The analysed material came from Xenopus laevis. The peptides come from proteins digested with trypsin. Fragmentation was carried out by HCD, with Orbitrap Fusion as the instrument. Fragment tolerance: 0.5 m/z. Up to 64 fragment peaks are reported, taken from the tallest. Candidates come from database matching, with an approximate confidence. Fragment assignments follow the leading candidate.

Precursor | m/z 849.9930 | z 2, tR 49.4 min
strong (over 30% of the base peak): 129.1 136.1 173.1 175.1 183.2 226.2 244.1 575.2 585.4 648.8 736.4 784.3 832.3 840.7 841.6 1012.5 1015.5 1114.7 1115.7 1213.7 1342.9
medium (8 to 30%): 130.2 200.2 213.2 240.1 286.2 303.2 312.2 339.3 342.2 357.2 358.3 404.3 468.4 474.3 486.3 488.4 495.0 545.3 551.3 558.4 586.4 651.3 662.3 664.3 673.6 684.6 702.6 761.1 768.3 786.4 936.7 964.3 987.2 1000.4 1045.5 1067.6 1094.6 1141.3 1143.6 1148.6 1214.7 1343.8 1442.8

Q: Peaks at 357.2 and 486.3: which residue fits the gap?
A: With a residue mass of 129.0, glutamate (E) matches the gap of 129.1.

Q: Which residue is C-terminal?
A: Residue: arginine (R).

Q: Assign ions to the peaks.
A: y1 = 175.1; b2-H2O = 240.1; b3-H2O = 339.3; b3 = 357.2; y4 = 474.3; b4 = 486.3; y5 = 545.3; b5 = 585.4; y7 = 786.4; precursor-H2O^2 = 840.7; y9 = 1015.5; y10 = 1114.7; y10+i = 1115.7; y11 = 1213.7; y11+i = 1214.7; y12 = 1342.9; y12+i = 1343.8

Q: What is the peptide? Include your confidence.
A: KEVEVVQTIQASVIR (99%)

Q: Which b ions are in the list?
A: b3, b4 and b5.